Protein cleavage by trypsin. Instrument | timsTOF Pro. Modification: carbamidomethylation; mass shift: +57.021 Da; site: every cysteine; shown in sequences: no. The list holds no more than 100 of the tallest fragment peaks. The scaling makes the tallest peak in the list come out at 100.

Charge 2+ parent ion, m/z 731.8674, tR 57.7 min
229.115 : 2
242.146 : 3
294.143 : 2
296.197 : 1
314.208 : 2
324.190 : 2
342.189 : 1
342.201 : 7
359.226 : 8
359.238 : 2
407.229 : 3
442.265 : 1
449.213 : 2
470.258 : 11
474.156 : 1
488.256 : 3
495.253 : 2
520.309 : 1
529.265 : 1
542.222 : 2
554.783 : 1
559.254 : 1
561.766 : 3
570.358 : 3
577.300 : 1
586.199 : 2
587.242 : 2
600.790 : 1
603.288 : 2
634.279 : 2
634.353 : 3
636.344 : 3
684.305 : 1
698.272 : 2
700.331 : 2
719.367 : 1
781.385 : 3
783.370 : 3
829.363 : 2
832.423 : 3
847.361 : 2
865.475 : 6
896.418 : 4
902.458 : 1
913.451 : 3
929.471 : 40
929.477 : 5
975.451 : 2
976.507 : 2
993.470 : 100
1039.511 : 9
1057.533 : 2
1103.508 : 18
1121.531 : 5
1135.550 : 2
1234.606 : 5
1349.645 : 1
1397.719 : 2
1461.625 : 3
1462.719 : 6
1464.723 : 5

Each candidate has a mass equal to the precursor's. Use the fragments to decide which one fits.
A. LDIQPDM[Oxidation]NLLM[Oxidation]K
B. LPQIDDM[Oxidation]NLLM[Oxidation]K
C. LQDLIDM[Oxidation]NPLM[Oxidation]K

LDIQPDM[Oxidation]NLLM[Oxidation]K (A).

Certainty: 0.99
What each peak is: 993.470 y8, 929.471 y8-CH4SO, 1103.508 y9-H2O, 470.258 b4, 342.201 b3, 1462.719 prec, 1121.531 y9, 1234.606 y10, 896.418 y7, 407.229 y3, 242.146 internal-IQ, 570.358 y5-CH4SO, 781.385 y6, 634.353 y5, 587.242 internal-PDM[Oxidation]NL, 294.143 y2, 975.451 y8-H2O, 1057.533 y9-CH4SO, 700.331 internal-PDM[Oxidation]NLL, 229.115 b2, 314.208 a3, 324.190 b3-H2O, 829.363 b7, 520.309 y4, 1349.645 y11, 442.265 a4